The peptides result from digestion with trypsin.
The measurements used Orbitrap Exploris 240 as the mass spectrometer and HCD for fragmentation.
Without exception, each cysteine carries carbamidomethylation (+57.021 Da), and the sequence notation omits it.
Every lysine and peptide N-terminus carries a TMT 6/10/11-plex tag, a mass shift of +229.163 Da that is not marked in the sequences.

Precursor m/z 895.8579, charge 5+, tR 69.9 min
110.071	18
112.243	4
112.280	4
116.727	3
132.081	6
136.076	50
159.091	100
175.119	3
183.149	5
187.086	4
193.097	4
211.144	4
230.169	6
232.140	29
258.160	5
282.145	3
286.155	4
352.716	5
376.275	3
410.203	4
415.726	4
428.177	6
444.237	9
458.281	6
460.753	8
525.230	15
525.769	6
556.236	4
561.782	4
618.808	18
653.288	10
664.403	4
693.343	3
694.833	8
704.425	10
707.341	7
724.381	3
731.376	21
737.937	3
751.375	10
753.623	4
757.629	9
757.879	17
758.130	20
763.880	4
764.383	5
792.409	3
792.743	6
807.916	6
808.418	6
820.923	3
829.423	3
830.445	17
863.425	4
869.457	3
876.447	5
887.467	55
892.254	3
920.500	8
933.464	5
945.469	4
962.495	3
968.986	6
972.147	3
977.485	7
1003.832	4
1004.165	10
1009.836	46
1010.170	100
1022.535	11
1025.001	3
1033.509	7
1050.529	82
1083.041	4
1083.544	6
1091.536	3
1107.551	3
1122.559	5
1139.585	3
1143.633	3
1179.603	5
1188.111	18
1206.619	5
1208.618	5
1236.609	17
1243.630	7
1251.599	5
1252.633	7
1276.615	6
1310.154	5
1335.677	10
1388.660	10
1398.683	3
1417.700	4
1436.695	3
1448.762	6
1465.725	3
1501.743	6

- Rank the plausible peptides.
  LDGSEVGYWVLPPSQDQPLVEANHLLHESDTDKDGR
Assignment confidence: confident, 99%

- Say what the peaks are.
  110.071 imm H
136.076 imm Y
159.091 imm W
175.119 y1
183.149 internal-LP-CO
211.144 internal-LP
230.169 intact tag
232.140 y2
258.160 internal-WV-CO
282.145 internal-PPS
286.155 internal-WV
352.716 y4++
410.203 internal-PPSQ
428.177 internal-PSQD
458.281 b2
460.753 y6++
525.230 internal-PPSQD
556.236 internal-PSQDQ
561.782 y8++
653.288 internal-PPSQDQ
694.833 y10++
704.425 y4
731.376 b5
751.375 y11++
792.409 y19+++
792.743 y19+++ isotope
807.916 y12++
808.418 y12++ isotope
830.445 b6
869.457 b7-H2O
876.447 y13++
887.467 b7
892.254 p-H2O^5
920.500 y6
933.464 y14++
968.986 y15++
977.485 y24+++
1009.836 y25+++
1010.170 y25+++ isotope
1022.535 a8
1025.001 y16-NH3++
1033.509 y16++
1050.529 b8
1083.041 y17++
1083.544 y17++ isotope
1122.559 y8
1139.585 y18++
1179.603 y19-NH3++
1188.111 y19++
1208.618 a9
1236.609 b9
1243.630 y20-NH3++
1251.599 y9
1335.677 b10
1388.660 y10
1448.762 b11
1465.725 y24++
1501.743 y11